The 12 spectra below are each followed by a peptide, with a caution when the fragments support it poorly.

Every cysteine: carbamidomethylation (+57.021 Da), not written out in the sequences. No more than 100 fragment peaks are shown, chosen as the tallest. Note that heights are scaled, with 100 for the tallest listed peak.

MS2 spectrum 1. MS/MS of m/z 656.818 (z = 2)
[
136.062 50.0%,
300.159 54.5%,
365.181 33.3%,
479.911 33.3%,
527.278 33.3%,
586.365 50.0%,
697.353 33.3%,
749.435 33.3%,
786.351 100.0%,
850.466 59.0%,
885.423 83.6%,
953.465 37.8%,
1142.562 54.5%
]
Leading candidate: AVEQVSTEM(ox)FR (90%)
Mods: oxidation on M9; Elemental formula: C55H89N15O20S; Calculated monoisotopic mass: 1311.6129 Da; Cleavages seen: 3 of 10; Measured neutral mass: 1311.621 Da; Residues whose order the peaks leave open: A1-E3, S6-R11
What each peak is: 300.159: b3; 527.278: b5; 697.353: b7-H2O; 786.351: y6; 885.423: y7

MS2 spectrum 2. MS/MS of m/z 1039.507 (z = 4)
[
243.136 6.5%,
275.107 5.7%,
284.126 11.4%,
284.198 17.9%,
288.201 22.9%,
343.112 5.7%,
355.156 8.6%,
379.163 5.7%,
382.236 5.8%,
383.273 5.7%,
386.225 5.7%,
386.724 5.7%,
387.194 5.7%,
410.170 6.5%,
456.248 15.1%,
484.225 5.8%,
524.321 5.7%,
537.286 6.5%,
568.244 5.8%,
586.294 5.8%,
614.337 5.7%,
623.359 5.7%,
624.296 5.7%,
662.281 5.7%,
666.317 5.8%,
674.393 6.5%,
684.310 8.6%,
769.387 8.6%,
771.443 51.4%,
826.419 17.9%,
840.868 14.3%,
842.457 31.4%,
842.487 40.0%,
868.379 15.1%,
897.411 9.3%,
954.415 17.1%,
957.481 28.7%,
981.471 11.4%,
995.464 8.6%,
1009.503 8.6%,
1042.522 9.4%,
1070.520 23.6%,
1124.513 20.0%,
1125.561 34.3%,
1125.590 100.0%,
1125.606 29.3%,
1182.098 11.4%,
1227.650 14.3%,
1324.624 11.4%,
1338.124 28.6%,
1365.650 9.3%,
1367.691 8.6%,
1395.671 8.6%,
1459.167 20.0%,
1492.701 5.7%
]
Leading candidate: LRGEPSEGMLCSFSELGISDDHSGIIELPADAPIGTDIR (90%)
Mods: only the fixed ones; Elemental formula: C177H284N48O63S2; Calculated monoisotopic mass: 4153.9936 Da; Cleavages seen: 15 of 38; Measured neutral mass: 4153.999 Da; Residues whose order the peaks leave open: L1-E4, P5-E7, M9-L10, C11-E15, G17-I25, P29-A30, I34-D37, I38-R39
What each peak is: 284.198: internal LGI; 288.201: y2; 386.225: y7++; 386.724: y7++ 13C; 456.248: b4; 674.393: y6; 769.387: b7; 771.443: y7; 826.419: b8; 840.868: b15++; 842.487: y8; 897.411: b16++; 957.481: y9; 1070.520: b10; 1125.590: y11; 1338.124: b25++; 1367.691: y13; 1459.167: b27++

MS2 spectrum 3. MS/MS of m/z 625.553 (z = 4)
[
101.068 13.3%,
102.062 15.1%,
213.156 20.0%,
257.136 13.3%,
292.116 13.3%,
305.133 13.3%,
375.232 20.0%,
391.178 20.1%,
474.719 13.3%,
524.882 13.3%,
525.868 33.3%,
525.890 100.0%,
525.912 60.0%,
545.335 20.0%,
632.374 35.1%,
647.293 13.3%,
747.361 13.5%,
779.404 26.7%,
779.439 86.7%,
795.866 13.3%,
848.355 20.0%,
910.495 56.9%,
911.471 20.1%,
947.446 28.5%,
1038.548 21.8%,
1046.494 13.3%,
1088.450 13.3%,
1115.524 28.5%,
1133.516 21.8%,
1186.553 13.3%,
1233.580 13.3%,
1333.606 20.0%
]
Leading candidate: AM(ox)TYHLDVVSAEQQMFSGLVEK (90%)
Mods: oxidation on M2; Elemental formula: C109H171N27O36S2; Calculated monoisotopic mass: 2498.1821 Da; Cleavages seen: 8 of 21; Measured neutral mass: 2498.183 Da; Residues whose order the peaks leave open: A1-D7, A11-E12, Q14-M15, F16-S17, G18-K22
What each peak is: 545.335: y5; 779.439: y7; 848.355: b7; 947.446: b8; 1038.548: y9; 1046.494: b9; 1115.524: b10-H2O; 1133.516: b10; 1186.553: b11-H2O; 1333.606: b12

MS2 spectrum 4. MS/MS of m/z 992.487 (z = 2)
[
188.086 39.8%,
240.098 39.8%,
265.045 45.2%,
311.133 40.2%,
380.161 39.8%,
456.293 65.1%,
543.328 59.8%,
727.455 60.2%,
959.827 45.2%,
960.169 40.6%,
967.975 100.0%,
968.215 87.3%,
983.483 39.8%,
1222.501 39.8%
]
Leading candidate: QQASLEEQNNDALSPAIR (60%)
Measured neutral mass: 1982.959 Da
What each peak is: 240.098: b2-NH3; 311.133: b3-NH3; 456.293: y4; 543.328: y5; 727.455: y7; 983.483: parent-H2O++

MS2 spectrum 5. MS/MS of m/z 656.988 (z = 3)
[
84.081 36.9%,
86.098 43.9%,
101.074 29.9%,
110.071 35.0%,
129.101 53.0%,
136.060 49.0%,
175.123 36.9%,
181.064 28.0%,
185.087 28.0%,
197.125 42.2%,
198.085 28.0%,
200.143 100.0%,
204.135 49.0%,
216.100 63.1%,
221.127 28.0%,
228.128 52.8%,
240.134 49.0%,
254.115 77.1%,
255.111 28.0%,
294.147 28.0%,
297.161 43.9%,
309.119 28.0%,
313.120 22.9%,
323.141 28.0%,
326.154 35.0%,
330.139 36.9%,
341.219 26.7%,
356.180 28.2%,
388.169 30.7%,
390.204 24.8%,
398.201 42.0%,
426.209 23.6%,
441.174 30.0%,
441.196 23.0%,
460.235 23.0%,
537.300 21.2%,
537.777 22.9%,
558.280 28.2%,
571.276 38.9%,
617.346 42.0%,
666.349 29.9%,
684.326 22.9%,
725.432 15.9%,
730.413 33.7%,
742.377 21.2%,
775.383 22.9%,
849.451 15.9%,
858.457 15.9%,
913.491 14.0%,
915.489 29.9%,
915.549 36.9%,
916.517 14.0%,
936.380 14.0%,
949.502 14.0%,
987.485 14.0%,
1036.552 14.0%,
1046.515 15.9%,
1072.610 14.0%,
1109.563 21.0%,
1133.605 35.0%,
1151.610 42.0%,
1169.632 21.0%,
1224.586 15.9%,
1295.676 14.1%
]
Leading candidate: (pyro)-QKGETFADGHGQLLNTNR (90%)
Mods: cyclisation to pyroglutamate on the N-terminus; Elemental formula: C83H129N27O29; Calculated monoisotopic mass: 1967.9450 Da; Cleavages seen: 9 of 17; Measured neutral mass: 1967.942 Da; Residues whose order the peaks leave open: Q1-K2, E4-A7, G9-H10, L14-N15, T16-R18
What each peak is: 86.098: Imm-L/I; 110.071: Imm-H; 240.134: b2; 297.161: b3; 390.204: y3; 617.346: y5; 730.413: y6; 858.457: y7; 915.489: y8; 1109.563: y10; 1224.586: y11

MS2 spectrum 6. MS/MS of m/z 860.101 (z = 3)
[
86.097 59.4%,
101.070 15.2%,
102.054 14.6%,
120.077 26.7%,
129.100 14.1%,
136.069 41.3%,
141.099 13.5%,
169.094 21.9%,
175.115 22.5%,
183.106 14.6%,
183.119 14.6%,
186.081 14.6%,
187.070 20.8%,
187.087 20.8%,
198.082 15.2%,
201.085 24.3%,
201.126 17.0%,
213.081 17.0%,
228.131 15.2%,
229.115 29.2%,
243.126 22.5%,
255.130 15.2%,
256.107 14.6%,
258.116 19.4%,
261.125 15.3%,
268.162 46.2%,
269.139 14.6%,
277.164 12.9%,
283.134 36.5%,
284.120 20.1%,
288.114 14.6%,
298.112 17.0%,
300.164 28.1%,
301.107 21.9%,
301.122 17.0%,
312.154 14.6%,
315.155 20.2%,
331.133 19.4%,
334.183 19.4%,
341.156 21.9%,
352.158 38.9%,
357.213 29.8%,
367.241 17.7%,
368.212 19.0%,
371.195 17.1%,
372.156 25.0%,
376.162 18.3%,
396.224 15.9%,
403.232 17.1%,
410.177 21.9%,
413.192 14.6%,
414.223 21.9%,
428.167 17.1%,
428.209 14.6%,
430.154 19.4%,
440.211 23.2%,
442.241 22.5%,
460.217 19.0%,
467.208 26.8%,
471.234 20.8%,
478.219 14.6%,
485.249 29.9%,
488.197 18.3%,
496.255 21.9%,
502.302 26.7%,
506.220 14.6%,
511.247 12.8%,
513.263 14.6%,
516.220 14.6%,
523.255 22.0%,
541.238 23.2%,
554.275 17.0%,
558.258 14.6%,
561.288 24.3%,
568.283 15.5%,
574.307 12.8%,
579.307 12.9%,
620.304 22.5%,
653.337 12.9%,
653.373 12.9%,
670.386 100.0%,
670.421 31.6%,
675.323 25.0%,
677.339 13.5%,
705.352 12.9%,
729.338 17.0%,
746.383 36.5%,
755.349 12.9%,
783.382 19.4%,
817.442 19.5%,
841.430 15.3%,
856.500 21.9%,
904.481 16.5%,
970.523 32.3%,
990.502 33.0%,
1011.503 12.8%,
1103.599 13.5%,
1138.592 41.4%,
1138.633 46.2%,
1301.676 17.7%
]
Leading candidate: LDIATGETVEFAEVLMIANGEEVK (90%)
Mods: none; Elemental formula: C113H184N26O40S; Calculated monoisotopic mass: 2577.2884 Da; Cleavages seen: 6 of 23; Measured neutral mass: 2577.281 Da; Residues whose order the peaks leave open: L1-D2, I3-V14, M16-I17, G20-K24
What each peak is: 86.097: Imm-L/I; 201.126: a2; 229.115: b2; 357.213: y3-H2O; 561.288: y5; 675.323: y6; 729.338: y7-NH3; 746.383: y7; 783.382: b8-H2O; 841.430: y8-H2O; 990.502: y9; 1011.503: b10-H2O; 1103.599: y10

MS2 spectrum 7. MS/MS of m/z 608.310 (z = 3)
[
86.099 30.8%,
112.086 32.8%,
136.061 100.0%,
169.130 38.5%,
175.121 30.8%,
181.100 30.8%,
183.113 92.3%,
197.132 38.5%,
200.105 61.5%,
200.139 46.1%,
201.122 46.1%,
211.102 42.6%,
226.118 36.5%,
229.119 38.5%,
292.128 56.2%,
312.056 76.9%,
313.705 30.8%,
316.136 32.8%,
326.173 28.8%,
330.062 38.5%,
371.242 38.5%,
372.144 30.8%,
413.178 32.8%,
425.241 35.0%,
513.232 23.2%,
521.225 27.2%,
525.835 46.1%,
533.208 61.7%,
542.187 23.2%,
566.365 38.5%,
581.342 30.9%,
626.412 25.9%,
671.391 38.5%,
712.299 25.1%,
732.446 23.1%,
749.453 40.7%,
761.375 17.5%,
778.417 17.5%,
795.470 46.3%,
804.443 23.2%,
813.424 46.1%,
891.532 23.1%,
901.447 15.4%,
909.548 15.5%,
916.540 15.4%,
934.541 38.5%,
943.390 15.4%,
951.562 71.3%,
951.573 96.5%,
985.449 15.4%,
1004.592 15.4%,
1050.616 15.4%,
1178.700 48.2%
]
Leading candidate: VGGS(ph)TYQVPVEVRPVR (75%) or VGGST(ph)YQVPVEVRPVR (10%)
Measured neutral mass: 1821.908 Da
What each peak is for the leading candidate: 112.086: Imm-R-NH3; 175.121: y1; 313.705: y5++; 371.242: y3; 581.342: y10-NH3++; 626.412: y5; 671.391: y11++; 934.541: y8-NH3; 951.573: y8; 1178.700: y10

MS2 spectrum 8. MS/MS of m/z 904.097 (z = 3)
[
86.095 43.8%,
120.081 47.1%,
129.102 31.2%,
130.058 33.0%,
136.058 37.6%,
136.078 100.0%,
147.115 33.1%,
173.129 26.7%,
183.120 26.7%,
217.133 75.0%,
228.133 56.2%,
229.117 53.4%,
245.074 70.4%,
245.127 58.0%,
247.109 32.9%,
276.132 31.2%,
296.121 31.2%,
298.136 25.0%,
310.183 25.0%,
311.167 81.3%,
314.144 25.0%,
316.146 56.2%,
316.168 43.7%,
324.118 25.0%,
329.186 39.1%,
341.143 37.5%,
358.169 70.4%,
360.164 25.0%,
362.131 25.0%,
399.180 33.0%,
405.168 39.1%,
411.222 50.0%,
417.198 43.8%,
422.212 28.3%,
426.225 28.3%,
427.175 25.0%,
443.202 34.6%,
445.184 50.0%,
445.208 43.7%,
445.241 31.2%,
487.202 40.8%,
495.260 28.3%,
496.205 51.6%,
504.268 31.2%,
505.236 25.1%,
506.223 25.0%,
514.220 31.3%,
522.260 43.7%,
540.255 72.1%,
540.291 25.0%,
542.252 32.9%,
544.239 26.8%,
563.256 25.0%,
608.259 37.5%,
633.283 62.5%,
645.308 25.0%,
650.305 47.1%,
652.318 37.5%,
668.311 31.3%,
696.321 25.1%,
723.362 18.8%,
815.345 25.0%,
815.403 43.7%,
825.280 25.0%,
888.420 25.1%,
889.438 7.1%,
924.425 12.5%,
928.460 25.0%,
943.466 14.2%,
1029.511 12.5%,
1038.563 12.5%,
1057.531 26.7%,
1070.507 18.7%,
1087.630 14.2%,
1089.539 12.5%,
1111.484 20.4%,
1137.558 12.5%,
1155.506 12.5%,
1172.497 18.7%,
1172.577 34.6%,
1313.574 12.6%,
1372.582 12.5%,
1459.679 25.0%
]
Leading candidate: INTVESPFAEYSSLDELFQETYK (90%)
Mods: none; Elemental formula: C123H180N26O43; Calculated monoisotopic mass: 2709.2698 Da; Cleavages seen: 8 of 22; Measured neutral mass: 2709.269 Da; Residues whose order the peaks leave open: I1-N2, V4-Y11, S12-D15, F18-E20, T21-Y22
What each peak is: 86.095: Imm-L/I; 120.081: Imm-F; 129.102: y1-H2O; 136.078: Imm-Y; 147.115: y1; 228.133: b2; 311.167: b3-H2O; 316.168: internal PFA; 329.186: b3; 411.222: y3; 417.198: internal TVES; 445.208: internal PFAE; 506.223: internal FQET; 522.260: y4-H2O; 650.305: y5-H2O; 723.362: b7-H2O; 815.403: y6; 928.460: y7; 1057.531: y8; 1070.507: b10-H2O; 1155.506: y9-NH3; 1459.679: y12

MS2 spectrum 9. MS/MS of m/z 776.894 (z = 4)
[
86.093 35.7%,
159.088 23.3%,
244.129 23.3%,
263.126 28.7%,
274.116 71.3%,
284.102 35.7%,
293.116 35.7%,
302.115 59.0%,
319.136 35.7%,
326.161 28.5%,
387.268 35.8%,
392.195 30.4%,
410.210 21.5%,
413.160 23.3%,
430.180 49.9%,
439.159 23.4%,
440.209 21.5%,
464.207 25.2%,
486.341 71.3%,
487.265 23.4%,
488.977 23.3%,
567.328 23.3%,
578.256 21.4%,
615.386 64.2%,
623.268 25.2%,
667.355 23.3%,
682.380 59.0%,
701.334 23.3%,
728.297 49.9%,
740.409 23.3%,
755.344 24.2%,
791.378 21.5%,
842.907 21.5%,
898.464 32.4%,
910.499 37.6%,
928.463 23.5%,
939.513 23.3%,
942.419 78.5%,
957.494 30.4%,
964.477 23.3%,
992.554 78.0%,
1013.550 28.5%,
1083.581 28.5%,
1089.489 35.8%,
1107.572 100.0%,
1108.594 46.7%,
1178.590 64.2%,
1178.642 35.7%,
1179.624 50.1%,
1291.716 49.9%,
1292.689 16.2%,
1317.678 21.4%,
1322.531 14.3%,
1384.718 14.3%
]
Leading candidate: DWQPEVKLDLDTASSQLADDVYEVVLR (90%)
Mods: none; Elemental formula: C137H214N34O48; Calculated monoisotopic mass: 3103.5350 Da; Cleavages seen: 10 of 26; Measured neutral mass: 3103.547 Da; Residues whose order the peaks leave open: D1-W2, P4-V6, K7-Q16, D20-Y22, V25-R27
What each peak is: 86.093: Imm-L/I; 274.116: a2; 284.102: b2-H2O; 302.115: b2; 387.268: y3; 430.180: b3; 486.341: y4; 615.386: y5; 682.380: internal PEVKLD; 755.344: b6; 791.378: b14-NH3++; 992.554: y8; 1107.572: y9; 1178.590: y10; 1291.716: y11

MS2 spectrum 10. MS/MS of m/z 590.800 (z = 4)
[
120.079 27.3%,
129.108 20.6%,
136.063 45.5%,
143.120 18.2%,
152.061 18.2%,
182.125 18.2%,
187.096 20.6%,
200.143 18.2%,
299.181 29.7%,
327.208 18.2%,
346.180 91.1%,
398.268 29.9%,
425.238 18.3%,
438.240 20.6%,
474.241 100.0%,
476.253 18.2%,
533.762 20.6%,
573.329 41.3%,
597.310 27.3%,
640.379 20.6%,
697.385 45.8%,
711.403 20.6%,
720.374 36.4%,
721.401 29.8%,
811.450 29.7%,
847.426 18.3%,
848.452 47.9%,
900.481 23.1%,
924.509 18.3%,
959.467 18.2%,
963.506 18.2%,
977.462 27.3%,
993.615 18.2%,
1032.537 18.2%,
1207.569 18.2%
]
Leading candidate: GIQVVEAINGATTEEGAFVQGNR (90%)
Mods: none; Elemental formula: C100H162N30O36; Calculated monoisotopic mass: 2359.1768 Da; Cleavages seen: 8 of 22; Measured neutral mass: 2359.171 Da; Residues whose order the peaks leave open: G1-A7, I8-N9, G10-T12, T13-E14, G16-A17, F18-V19, G21-R23
What each peak is: 120.079: Imm-F; 143.120: a2; 346.180: y3; 474.241: y4; 697.385: b7; 720.374: y6; 848.452: y8; 924.509: b9; 959.467: y9-H2O; 963.506: b10-H2O; 977.462: y9; 1207.569: y11

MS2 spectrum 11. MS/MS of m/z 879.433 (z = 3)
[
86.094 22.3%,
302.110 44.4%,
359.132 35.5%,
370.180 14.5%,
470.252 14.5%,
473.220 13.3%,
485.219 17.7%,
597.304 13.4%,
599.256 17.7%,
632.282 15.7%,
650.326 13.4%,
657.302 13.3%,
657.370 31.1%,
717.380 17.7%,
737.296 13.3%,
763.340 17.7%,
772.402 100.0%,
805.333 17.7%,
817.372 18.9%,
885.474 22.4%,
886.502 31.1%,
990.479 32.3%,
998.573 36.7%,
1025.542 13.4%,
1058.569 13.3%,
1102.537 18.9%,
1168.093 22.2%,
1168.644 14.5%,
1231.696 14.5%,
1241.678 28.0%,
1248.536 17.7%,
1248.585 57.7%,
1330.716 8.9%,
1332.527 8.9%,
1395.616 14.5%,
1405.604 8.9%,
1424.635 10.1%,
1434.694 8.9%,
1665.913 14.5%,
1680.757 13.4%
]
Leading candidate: DWGYQLAREEFGGELIDGGPWLK (90%)
Mods: none; Elemental formula: C122H174N30O36; Calculated monoisotopic mass: 2635.2707 Da; Cleavages seen: 10 of 22; Measured neutral mass: 2635.277 Da; Residues whose order the peaks leave open: D1-W2, Y4-L6, A7-R8, G12-E14, G18-K23
What each peak is: 86.094: Imm-L/I; 302.110: b2; 359.132: b3; 657.370: y6; 763.340: b6; 772.402: y7; 885.474: y8; 990.479: b8; 998.573: y9; 1168.093: y21++; 1248.585: b10; 1395.616: b11

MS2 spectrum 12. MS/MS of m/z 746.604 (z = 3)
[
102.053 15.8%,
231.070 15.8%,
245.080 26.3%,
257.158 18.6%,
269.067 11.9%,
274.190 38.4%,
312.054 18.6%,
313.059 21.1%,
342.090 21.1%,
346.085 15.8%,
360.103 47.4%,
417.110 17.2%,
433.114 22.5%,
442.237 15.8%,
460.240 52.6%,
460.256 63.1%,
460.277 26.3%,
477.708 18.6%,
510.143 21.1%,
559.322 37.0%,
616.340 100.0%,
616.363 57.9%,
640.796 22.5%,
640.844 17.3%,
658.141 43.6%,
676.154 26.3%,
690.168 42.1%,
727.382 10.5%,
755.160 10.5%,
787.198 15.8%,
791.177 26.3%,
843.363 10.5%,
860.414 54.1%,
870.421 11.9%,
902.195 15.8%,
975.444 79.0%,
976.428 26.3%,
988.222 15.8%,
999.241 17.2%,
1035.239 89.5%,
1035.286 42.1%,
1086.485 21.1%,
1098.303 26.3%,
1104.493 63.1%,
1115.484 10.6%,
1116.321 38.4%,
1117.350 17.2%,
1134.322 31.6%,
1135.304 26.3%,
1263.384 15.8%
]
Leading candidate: DDDSY(ph)DEDVEDDEGVGEVR (98%)
Mods: phosphorylation on Y5; Elemental formula: C85H125N22O47P; Calculated monoisotopic mass: 2236.7805 Da; Cleavages seen: 12 of 18; Measured neutral mass: 2236.790 Da; Residues whose order the peaks leave open: E7-D8, D12-E13, G16-E17, V18-R19
What each peak is: 245.080: internal DE; 257.158: y2-NH3; 274.190: y2; 346.085: b3; 360.103: internal DED; 433.114: b4; 442.237: y4-H2O; 460.256: y4; 559.322: y5; 616.340: y6; 658.141: b5-H2O; 676.154: b5; 727.382: y7-H2O; 791.177: b6; 860.414: y8; 902.195: b7-H2O; 975.444: y9; 1035.239: b8; 1086.485: y10-H2O; 1104.493: y10; 1116.321: b9-H2O; 1134.322: b9

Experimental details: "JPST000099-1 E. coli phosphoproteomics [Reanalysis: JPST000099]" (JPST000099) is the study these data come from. The sample under study is from Escherichia coli. Peptides were produced with trypsin as the protease. The spectra were recorded on TripleTOF 5600.